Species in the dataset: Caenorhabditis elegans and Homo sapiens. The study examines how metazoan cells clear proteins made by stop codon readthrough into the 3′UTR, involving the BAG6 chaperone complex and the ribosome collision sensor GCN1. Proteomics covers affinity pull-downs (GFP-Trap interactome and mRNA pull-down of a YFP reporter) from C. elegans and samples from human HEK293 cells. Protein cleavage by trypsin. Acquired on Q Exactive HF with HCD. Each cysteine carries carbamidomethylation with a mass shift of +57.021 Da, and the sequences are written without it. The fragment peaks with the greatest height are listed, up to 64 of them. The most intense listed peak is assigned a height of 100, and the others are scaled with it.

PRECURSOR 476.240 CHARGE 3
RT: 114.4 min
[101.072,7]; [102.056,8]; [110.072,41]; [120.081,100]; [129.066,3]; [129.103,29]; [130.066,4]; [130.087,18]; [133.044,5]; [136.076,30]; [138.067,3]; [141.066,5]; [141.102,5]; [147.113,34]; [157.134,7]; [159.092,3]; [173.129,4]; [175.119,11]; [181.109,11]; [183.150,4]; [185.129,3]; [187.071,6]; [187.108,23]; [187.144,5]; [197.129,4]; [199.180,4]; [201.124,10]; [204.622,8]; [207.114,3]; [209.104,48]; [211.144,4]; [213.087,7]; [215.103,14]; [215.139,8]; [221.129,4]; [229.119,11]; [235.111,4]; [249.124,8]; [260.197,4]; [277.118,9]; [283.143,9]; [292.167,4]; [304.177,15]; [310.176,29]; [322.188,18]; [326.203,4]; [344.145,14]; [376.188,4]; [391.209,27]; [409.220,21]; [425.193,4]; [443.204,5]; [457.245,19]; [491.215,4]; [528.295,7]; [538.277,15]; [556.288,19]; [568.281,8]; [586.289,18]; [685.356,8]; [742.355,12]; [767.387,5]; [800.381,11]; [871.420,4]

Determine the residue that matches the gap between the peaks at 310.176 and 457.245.
Delta = 147.069; match: phenylalanine (F) (residue mass 147.068).

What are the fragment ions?
imm E 102.056
imm H 110.072
imm F 120.081
y1-H2O 129.103
y1-NH3 130.087
imm Y 136.076
y1 147.113
internal-AI-CO 157.134
internal-IS-CO 173.129
a2 181.109
internal-AI 185.129
internal-AD 187.071
internal-DV-CO 187.108
internal-IS 201.124
b2 209.104
internal-DV 215.103
internal-VE 229.119
internal-EF-CO 249.124
internal-EF 277.118
y2-H2O 292.167
b3-H2O 304.177
y2 310.176
b3 322.188
internal-DVE 344.145
internal-VEF 376.188
b4-H2O 391.209
b4 409.220
y3 457.245
internal-DVEF 491.215
a5 528.295
b5-H2O 538.277
b5 556.288
y4-H2O 568.281
y4 586.289
y5 685.356
b7 742.355
y6 800.381
y7 871.420

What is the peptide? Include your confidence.
HAISFADVEFYK
Conf.: 99%
Runners-up: n/a

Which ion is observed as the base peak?
m/z 120.081 is labelled imm F, which refers to the immonium ion of phenylalanine.

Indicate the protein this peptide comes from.
Choline/carnitine acyltransferase domain-containing protein (CELE_T20B3.1, A0A486WVT5, Caenorhabditis elegans), residues 362 to 373.

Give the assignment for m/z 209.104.
mz=209.104; ion=b2; description=the first 2 residues (HA), charge 1+